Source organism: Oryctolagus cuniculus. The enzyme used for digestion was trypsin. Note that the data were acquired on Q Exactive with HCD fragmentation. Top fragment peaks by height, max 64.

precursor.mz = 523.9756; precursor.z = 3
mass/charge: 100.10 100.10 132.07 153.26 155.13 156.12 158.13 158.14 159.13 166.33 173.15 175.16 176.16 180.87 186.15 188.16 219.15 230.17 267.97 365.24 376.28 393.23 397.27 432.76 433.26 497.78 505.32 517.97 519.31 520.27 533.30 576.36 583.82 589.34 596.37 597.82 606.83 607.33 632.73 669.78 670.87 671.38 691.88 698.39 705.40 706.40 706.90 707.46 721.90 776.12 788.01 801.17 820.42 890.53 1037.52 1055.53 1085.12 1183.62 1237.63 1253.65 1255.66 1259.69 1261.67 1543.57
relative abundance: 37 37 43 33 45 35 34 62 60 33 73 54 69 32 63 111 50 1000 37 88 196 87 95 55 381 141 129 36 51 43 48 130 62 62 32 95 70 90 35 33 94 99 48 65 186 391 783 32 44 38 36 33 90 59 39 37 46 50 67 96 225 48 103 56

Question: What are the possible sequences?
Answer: [TMT6plex]-YK[TMT6plex]DEAEK[TMT6plex] 99%

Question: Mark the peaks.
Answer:
intact tag: 230.17
a(1): 365.24
y(1): 376.28
b(1): 393.23
b(3)++: 433.26
b(4)++: 497.78
y(2): 505.32
precursor-H2O+++: 517.97
b(5)++: 533.30
y(3): 576.36
y(6)++: 589.34
b(6)++: 597.82
y(4): 705.40
y(5): 820.42

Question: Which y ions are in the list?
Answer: y1, y2, y3, y4, y5 and y6.

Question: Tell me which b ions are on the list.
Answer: b1, b3, b4, b5 and b6.

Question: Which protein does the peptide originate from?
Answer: Nebulette (NEBL, A0A5F9D632), residues 561 to 567.

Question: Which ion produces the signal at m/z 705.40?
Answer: For m/z 705.40, the assignment is y(4): the last 4 residues (EAEK), charge 1+.